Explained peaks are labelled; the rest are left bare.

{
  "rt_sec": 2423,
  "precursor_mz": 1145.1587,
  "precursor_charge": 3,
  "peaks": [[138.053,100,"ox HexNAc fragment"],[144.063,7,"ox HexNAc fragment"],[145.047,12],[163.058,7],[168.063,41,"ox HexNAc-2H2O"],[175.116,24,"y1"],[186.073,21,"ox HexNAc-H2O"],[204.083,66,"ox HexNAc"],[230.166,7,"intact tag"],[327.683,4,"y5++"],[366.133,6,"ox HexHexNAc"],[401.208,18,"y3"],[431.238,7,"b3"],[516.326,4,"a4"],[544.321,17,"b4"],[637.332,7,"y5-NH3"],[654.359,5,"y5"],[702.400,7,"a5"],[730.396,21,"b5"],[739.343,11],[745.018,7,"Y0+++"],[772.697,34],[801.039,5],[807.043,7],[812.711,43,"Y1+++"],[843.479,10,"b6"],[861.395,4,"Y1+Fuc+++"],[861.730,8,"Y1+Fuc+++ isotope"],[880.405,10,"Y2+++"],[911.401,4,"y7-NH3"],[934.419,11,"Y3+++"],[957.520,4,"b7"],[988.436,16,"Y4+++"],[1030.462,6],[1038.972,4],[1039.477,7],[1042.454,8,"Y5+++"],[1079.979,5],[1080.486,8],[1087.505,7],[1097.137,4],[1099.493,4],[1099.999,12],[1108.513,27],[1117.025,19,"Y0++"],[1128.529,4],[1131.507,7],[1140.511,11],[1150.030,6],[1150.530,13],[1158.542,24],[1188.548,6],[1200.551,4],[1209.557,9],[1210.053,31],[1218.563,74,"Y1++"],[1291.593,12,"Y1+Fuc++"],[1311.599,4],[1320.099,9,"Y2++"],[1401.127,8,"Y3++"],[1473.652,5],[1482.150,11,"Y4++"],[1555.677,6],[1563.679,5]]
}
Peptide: (tmt)-GGSLWLNC(cam)STNC(cam)PRPER plus an N-glycan near 1200 Da; its composition is open - 90%
Neutral mass: 3432.454 Da

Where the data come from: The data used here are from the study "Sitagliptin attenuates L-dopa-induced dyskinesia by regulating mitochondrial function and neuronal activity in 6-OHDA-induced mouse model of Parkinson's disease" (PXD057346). Taxon: Mus musculus. Sample conditions: run type: fraction series; material: striatum; mixed conditions: vehicle + L-dopa and sitagliptin + L-dopa; fraction: fraction 01. The enzyme used for digestion was trypsin. Measured on Orbitrap Exploris 240 (HCD).